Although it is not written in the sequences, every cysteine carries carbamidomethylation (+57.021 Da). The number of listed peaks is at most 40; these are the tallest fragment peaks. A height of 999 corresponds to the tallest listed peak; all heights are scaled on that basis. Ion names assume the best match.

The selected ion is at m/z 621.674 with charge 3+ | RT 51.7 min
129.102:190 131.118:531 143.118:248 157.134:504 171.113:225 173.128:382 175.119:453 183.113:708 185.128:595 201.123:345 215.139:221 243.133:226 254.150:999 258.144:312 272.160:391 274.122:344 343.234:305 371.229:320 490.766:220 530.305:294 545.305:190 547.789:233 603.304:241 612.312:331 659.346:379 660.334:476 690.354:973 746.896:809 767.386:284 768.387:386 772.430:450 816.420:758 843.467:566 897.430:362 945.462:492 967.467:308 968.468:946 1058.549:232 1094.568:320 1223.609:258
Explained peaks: 254.150 -> b3-H2O, 690.354 -> y14++, 746.896 -> y15++, 183.113 -> b2-H2O, 185.128 -> internal AI, 843.467 -> y8, 157.134 -> internal AI-CO, 175.119 -> y1, 772.430 -> y7, 272.160 -> b3, 173.128 -> a2, 659.346 -> y6, 201.123 -> b2, 612.312 -> y12++, 1094.568 -> y11, 371.229 -> b4, 258.144 -> internal SAV, 343.234 -> a4, 530.305 -> y5, 1223.609 -> y12, 143.118 -> internal AV-CO, 603.304 -> y12-H2O++, 547.789 -> y11++, 243.133 -> internal IE, 171.113 -> internal AV, 215.139 -> internal IE-CO, 490.766 -> y9++
Candidates:
  LSAVLGVEGGHAIEGQVAR - high
Theoretical neutral mass: 1862.0010 Da; Cleavages seen: 12 of 18; Observed mass: 1862.000 Da; Residues the ladder does not order: L1-S2, G6-V7, G15-A18

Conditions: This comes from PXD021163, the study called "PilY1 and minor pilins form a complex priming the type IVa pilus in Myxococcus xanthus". Taxon: Myxococcus xanthus DK 1622. Sample details: strain: DK1622 derivative. The peptides result from digestion with trypsin. Acquisition was done on Q Exactive.